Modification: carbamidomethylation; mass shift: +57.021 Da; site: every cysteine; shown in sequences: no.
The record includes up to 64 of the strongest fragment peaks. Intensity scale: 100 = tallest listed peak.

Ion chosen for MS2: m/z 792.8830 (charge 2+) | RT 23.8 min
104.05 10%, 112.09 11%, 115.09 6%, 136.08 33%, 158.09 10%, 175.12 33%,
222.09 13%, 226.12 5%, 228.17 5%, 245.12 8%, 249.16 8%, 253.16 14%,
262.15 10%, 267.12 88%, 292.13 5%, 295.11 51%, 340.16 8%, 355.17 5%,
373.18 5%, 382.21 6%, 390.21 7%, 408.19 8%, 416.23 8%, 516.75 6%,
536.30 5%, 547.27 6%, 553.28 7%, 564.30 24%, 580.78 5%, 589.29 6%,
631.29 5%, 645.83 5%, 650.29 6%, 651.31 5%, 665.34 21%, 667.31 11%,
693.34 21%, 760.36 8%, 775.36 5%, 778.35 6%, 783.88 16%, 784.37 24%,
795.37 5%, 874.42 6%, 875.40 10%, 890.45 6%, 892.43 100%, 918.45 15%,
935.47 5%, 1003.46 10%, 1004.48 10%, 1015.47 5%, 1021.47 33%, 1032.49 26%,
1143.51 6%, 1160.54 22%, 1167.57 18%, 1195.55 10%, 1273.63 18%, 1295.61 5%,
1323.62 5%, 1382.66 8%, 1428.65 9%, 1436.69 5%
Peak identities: y1 = 175.12, y2 = 262.15, y3 = 390.21, y4 = 553.28, y5 = 667.31, y6 = 795.37, y7 = 892.43, y8 = 1021.47, y9++ = 589.29, y10++ = 645.83, b2 = 295.11, b3 = 408.19, b4 = 564.30, b5 = 693.34, b7 = 918.45, b8 = 1032.49, b8++ = 516.75, b9 = 1195.55, b10 = 1323.62, y1-NH3 = 158.09, y2-NH3 = 245.12, y3-NH3 = 373.18, y5-NH3 = 650.29, y6-NH3 = 778.35, y7-H2O = 874.42, y7-NH3 = 875.40, y8-H2O = 1003.46, y9-NH3 = 1160.54, y9-NH3++ = 580.78, y10-NH3 = 1273.63, y11-NH3 = 1436.69, b4-NH3 = 547.27, b8-NH3 = 1015.47, a2 = 267.12, a4 = 536.30, a5 = 665.34, a7 = 890.45, a9 = 1167.57, a10 = 1295.61, precursor-H2O++ = 783.88, precursor-NH3++ = 784.37, internal PQ = 226.12, internal YQ = 292.13, internal PQN = 340.16, imm M = 104.05, imm R-NH3 = 112.09, imm Y = 136.08
Putative peptide: MYLREPQNYQSR (almost certain, 99%)
Formula: C68H105N21O21S
Precursor error: -0.0 ppm
Intensity explained: 86%
Precursor neutral mass: 1583.751 Da
Residues the ladder does not order: M1-Y2

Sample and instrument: The sample: run type: standard. Peptides were fragmented with HCD. Source: synthetic peptides.